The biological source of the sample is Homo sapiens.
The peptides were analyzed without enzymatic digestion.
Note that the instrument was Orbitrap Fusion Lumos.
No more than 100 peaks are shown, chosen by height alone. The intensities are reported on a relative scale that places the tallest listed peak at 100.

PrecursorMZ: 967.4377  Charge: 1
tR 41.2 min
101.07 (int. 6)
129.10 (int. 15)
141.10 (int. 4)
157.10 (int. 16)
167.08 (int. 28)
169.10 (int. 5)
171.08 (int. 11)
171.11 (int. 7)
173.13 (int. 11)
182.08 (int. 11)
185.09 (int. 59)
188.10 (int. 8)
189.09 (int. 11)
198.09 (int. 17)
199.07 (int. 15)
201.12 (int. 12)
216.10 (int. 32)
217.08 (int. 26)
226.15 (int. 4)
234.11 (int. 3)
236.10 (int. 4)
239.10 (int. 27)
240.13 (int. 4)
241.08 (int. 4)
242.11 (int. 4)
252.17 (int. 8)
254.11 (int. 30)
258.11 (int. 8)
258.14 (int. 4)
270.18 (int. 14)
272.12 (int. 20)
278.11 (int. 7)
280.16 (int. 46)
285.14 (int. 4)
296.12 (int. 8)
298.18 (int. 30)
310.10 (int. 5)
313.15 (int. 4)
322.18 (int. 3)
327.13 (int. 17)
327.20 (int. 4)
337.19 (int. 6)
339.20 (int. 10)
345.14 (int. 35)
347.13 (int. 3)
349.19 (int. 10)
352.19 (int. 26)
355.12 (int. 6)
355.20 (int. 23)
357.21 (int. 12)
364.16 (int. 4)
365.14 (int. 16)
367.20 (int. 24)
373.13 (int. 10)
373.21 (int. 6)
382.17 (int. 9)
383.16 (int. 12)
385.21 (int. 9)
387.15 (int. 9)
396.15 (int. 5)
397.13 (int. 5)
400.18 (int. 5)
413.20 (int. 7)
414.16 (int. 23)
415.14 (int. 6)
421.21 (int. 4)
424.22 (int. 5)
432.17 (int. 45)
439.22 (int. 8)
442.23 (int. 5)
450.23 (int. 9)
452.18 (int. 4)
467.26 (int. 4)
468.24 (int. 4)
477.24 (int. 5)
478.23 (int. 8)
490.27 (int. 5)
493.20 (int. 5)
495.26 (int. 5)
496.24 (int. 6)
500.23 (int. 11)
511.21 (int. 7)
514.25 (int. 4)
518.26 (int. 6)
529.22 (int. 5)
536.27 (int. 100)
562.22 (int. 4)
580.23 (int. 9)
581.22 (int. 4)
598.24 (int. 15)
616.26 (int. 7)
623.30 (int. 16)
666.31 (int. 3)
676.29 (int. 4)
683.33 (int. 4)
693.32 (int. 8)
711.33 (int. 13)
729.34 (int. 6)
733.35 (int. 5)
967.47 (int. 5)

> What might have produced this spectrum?
SEQSPSIGY
Certainty: 0.99
Alternatives: none close

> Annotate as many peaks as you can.
m/z 182.08: y1
m/z 239.10: y2
m/z 352.19: y3
m/z 439.22: y4
m/z 536.27: y5
m/z 623.30: y6
m/z 217.08: b2
m/z 345.14: b3
m/z 432.17: b4
m/z 529.22: b5
m/z 616.26: b6
m/z 729.34: b7
m/z 421.21: y4-H2O
m/z 518.26: y5-H2O
m/z 733.35: y7-H2O
m/z 414.16: b4-H2O
m/z 415.14: b4-NH3
m/z 511.21: b5-H2O
m/z 598.24: b6-H2O
m/z 711.33: b7-H2O
m/z 189.09: a2
m/z 240.13: internal-SIG-H2O
m/z 254.11: internal-SPS-H2O
m/z 258.14: internal-SIG
m/z 272.12: internal-SPS
m/z 280.16: internal-PSI-H2O
m/z 298.18: internal-PSI
m/z 313.15: internal-QSP
m/z 355.20: internal-PSIG
m/z 385.21: internal-SPSI
m/z 400.18: internal-QSPS
m/z 101.07: immonium Q

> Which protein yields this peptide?
Endoribonuclease Dicer (DICER1, Q9UPY3), residues 1277 to 1285.

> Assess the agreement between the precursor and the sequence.
Calculated m/z: 967.4367; error: +1.0 ppm.

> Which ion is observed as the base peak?
Identity of m/z 536.27: y5 - the last 5 residues (PSIGY), charge 1+.